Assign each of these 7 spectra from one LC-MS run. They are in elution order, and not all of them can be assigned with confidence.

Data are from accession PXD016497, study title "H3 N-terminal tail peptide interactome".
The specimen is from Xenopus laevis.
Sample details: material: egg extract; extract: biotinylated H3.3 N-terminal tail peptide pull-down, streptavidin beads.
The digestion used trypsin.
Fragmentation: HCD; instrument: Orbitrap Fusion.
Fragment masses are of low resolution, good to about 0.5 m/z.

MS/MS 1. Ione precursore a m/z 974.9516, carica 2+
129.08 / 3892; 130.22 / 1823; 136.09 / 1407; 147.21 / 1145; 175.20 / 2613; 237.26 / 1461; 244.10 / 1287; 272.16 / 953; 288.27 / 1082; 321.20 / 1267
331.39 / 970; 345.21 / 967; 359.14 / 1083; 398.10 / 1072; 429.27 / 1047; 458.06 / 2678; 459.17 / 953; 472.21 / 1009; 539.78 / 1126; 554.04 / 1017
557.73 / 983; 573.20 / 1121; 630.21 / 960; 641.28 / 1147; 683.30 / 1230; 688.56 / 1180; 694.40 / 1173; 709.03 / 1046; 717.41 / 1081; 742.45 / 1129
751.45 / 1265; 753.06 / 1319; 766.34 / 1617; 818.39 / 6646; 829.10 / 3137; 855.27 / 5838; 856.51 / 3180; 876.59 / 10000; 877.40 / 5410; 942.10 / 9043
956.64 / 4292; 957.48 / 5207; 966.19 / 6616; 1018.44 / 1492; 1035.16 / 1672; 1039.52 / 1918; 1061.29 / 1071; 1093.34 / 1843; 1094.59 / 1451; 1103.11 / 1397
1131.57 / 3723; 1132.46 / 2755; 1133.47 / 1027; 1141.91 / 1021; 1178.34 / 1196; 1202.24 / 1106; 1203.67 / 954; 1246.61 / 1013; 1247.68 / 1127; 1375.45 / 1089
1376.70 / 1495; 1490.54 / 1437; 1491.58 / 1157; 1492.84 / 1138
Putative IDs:
1) KDDVDEDLYPEYYRK with an M+1 precursor, 99%
Monoisotopic mass: 1946.8898 Da
Backbone bonds with an ion: 8 of 14
Residues whose order the peaks leave open: K1-D2, P10-K15
Fragment annotation: precursor-NH3²⁺ (966.19); y6 (855.27); y1-H2O (129.08); y8 (1131.57); y8 iso1 (1132.46); b4 (458.06); b9 (1093.34); y7 (1018.44); y11 (1490.54); imm(Y) (136.09); b2 (244.10); y11 iso1 (1491.58); b5 (573.20); y10 (1375.45); b3 (359.14); y9 (1246.61); b4 iso1 (459.17)

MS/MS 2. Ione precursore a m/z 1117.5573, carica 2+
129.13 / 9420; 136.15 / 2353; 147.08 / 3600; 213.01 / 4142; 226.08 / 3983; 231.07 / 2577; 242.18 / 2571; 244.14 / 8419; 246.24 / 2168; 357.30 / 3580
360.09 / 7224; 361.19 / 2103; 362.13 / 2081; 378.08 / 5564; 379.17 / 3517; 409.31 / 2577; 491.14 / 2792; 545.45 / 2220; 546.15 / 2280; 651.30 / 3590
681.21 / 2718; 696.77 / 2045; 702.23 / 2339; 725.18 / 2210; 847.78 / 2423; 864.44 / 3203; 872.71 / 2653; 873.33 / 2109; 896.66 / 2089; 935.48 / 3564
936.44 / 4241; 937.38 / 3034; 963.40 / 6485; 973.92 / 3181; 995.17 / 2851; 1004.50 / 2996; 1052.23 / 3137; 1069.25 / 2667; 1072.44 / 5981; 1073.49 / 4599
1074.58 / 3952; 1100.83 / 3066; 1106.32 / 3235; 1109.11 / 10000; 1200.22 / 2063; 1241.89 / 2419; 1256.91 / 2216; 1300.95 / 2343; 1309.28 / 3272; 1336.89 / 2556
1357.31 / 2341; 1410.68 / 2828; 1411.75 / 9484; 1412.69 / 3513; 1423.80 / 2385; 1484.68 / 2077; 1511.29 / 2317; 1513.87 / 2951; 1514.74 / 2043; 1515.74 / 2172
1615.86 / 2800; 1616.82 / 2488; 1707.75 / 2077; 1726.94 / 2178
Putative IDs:
1) ETFIQTCPQ[Deamidated]LHANVQNYVK, 45%
2) ETFIQTCPQLHANVQNYVK with an M+1 precursor, 30%
3) ETFIQTCPQLHAN[Deamidated]VQNYVK, 10%
A deamidated peptide is hard to tell from a heavier isotope of the unmodified one.
Fragment annotation for the first candidate: y12 (1411.75); y1-H2O (129.13); b3-H2O (360.09); y9 (1072.44); b3 (378.08); y9 iso1 (1073.49); b2-H2O (213.01); y1 (147.08); y5 (651.30); y8 (935.48); y12 iso1 (1412.69); y7 (864.44); b17²⁺ (995.17); y14 (1615.86); b4 (491.14); y15²⁺ (872.71); b2 (231.07); y3 (409.31); y14 iso1 (1616.82); imm(Y) (136.15); b6-H2O (702.23); y13 iso1 (1515.74); y2 (246.24); b3-H2O iso1 (361.19); b13 (1484.68); y13 (1514.74)

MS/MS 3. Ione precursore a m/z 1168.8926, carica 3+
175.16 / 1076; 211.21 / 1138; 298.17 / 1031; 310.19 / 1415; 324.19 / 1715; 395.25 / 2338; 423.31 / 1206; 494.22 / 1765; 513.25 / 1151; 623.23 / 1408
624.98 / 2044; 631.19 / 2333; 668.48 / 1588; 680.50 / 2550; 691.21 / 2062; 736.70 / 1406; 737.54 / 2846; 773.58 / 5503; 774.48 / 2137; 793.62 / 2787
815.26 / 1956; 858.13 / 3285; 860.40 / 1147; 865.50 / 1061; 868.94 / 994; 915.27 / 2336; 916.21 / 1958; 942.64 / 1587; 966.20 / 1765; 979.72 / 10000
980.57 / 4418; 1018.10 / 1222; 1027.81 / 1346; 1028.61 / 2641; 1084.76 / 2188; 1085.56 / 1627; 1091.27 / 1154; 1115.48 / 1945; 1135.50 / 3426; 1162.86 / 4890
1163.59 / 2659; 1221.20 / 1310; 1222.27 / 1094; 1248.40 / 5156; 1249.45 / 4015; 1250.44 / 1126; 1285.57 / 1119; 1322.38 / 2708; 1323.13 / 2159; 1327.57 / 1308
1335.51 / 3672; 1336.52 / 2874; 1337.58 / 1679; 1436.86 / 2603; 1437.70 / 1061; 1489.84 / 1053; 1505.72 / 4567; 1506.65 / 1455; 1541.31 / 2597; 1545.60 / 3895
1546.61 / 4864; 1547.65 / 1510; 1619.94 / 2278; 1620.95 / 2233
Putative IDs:
1) VPLLAHNDLRDDLIENEPISPSEEDNSGEER with an M+2 precursor, 85%
2) VPLLAHNDLRDDLIEN[Deamidated]EPISPSEEDNSGEER with an M+1 precursor, 10%
A deamidated peptide is hard to tell from a heavier isotope of the unmodified one.
Monoisotopic mass: 3501.6496 Da
Backbone bonds with an ion: 15 of 30
Residues whose order the peaks leave open: P2-L3, N7-D8, L9-D12, P18-I19, P21-D25, N26-E30
Fragment annotation for the first candidate: b17²⁺ (979.72); y14²⁺ (773.58); y11 (1248.40); y11 iso1 (1249.45); y14 (1545.60); y12 (1335.51); y30³⁺ (1135.50); b15²⁺ (858.13); y12 iso1 (1336.52); b14²⁺ (793.62); y23²⁺ (1322.38); y25²⁺ (1436.86); b12²⁺ (680.50); a4 (395.25); b16²⁺ (915.27); b6 (631.19); b19²⁺ (1084.76); y6 (691.21); y11²⁺ (624.98); b5 (494.22); y12²⁺ (668.48); b3 (310.19); b18²⁺ or y27³⁺ (1027.81); b4 (423.31); b8 (860.40); y1 (175.16)

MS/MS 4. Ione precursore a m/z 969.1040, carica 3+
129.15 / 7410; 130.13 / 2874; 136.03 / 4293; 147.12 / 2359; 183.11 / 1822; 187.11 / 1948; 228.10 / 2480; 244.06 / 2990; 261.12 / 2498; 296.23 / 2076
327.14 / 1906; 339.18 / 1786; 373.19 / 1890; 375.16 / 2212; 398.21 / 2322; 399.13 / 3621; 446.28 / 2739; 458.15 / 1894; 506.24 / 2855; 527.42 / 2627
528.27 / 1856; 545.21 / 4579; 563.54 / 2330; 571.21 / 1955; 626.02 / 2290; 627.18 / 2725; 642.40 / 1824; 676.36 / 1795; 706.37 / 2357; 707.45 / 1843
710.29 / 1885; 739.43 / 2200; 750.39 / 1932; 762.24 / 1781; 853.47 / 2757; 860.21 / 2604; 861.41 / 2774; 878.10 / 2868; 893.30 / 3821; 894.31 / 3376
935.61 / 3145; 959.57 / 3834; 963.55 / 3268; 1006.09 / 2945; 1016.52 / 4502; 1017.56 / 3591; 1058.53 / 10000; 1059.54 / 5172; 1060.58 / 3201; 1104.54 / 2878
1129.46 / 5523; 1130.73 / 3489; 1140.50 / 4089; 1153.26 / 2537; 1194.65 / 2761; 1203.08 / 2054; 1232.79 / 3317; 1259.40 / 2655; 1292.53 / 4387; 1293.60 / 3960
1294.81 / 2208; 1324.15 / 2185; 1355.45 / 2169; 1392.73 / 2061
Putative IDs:
1) ARYDSGQDLEEDGLNTGDFDANNIFK with an M+1 precursor, 90%
Monoisotopic mass: 2903.2846 Da
Backbone bonds with an ion: 8 of 25
Residues whose order the peaks leave open: A1-R2, Y3-D4, S5-D8, L9-L14, N15-T16, G17-D20, A21-N22, N23-F25
Fragment annotation: y1-H2O (129.15); imm(Y) (136.03); y10 (1140.50); b8 (893.30); b4 (506.24); y4²⁺ (261.12); b2 (228.10); y1 (147.12); y6 (706.37); y12 (1355.45); a7 (750.39); b3-H2O (373.19)

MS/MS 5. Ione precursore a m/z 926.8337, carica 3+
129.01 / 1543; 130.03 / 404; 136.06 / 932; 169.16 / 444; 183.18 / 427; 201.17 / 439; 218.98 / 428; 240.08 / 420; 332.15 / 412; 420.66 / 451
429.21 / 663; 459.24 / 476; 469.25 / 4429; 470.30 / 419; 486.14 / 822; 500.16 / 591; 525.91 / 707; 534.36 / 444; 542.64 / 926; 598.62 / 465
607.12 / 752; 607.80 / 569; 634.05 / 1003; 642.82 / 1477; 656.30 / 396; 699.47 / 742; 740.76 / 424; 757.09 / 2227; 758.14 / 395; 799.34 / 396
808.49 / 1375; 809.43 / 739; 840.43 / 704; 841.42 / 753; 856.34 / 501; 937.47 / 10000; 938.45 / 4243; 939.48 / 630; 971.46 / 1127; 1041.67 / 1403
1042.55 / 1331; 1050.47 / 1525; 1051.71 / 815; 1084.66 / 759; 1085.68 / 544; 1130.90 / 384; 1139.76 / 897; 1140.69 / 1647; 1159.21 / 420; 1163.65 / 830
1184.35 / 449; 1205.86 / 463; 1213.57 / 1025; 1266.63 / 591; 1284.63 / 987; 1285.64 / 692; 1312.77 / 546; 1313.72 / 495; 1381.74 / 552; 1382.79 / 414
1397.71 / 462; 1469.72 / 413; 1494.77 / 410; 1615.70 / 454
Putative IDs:
1) KEGNASGITLLEALDCIIPPQRPTNK, 99%
Monoisotopic mass: 2777.4746 Da
Backbone bonds with an ion: 13 of 25
Residues whose order the peaks leave open: K1-N4, S6-L10, P20-R22, P23-K26
Fragment annotation: y8 (937.47); y8²⁺ (469.25); y8 iso1 (938.45); b15²⁺ (757.09); y1-H2O (129.01); y9 (1050.47); b13²⁺ (642.82); b16²⁺ (808.49); b10 (971.46); b12 (1213.57); y11²⁺ or b13-H2O²⁺ (634.05); b13 (1284.63); b11²⁺ (542.64); y10 (1163.65); b10²⁺ (486.14); b11 (1084.66); b14²⁺ (699.47); y9²⁺ (525.91); y7 (840.43); b13 iso1 (1285.64); b4 (429.21); b5 (500.16); y12 (1381.74); b11 iso1 (1085.68); y4 (459.24); b14 (1397.71); b16 (1615.70); b2-H2O (240.08); y12 iso1 (1382.79); b16-H2O²⁺ (799.34)

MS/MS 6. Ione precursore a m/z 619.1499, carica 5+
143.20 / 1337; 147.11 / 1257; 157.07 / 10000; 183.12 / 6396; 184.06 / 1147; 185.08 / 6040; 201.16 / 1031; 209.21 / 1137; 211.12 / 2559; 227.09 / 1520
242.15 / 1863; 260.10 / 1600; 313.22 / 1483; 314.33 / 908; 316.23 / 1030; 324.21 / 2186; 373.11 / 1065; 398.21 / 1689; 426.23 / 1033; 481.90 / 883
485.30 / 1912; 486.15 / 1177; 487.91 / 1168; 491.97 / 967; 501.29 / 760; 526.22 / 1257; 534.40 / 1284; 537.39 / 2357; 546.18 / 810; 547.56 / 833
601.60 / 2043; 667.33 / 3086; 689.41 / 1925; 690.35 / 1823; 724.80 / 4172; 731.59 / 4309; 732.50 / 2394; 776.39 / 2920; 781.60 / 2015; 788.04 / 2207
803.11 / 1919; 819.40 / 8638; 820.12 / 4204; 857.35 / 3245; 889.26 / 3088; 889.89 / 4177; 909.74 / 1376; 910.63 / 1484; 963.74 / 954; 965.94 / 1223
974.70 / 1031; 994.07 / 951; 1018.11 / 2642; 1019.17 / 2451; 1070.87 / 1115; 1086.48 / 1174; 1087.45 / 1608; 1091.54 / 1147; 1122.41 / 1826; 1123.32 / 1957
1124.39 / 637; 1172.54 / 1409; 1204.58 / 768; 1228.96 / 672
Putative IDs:
1) ALAGLPILVAHSEDEIPVLRDELIHELK with an M+1 precursor, 99%
Monoisotopic mass: 3089.7125 Da
Backbone bonds with an ion: 13 of 27
Residues whose order the peaks leave open: A1-L2, A3-G4, P6-I7, E13-E15, I16-I24, H25-E26
Fragment annotation: a2 (157.07); y21³⁺ (819.40); b2 (185.08); y12²⁺ or b8-H2O (731.59); y18³⁺ (724.80); y23³⁺ (889.26); y17²⁺ (1018.11); y13²⁺ (788.04); y20³⁺ (781.60); y2-H2O (242.15); y19²⁺ (1122.41); y2 (260.10); b4 (313.22); y1 (147.11); y4 (526.22); y18²⁺ (1086.48); b5 (426.23); y16²⁺ (974.70)

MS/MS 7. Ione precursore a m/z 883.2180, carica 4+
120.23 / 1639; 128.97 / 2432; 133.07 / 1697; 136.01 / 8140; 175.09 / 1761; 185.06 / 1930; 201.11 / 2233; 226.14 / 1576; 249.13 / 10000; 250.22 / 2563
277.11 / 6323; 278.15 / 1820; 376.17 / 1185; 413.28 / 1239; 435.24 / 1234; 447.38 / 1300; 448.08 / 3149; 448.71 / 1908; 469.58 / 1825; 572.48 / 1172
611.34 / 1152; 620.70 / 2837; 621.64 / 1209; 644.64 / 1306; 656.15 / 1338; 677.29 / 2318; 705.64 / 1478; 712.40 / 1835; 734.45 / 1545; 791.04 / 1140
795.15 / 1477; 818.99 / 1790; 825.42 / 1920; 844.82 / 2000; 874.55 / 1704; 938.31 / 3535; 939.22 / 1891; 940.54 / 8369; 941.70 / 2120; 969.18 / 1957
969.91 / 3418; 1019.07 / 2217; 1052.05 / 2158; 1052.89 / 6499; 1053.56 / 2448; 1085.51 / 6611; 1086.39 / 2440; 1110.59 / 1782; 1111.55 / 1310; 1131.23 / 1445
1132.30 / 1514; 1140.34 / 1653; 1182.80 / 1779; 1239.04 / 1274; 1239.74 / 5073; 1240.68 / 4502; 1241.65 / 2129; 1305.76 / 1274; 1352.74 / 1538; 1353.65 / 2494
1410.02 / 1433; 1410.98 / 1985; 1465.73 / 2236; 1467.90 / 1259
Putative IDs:
1) YLVTFSPLMDTKEEPQAIIIWDILTGHNKR with an M+1 precursor, 98%
Monoisotopic mass: 3527.8487 Da
Backbone bonds with an ion: 12 of 29
Residues whose order the peaks leave open: Y1-L2, T4-S6, P7-T11, K12-Q16, A17-I18, D22-I23, G26-K29
Fragment annotation: a2 (249.13); b16²⁺ (940.54); imm(Y) (136.01); b2 (277.11); y10 (1239.74); y10 iso1 (1240.68); y16²⁺ or y8 (938.31); y9 (1053.56); y12 (1465.73); y27³⁺ (1052.05); y7 (825.42); y6 (712.40); y1 (175.09); imm(F) (120.23); y11 or b23²⁺ (1352.74); y19²⁺ (1131.23); y24²⁺ (1410.02); y21²⁺ or b21²⁺ (1239.04); y7²⁺ (413.28); b3 (376.17); y5 (611.34)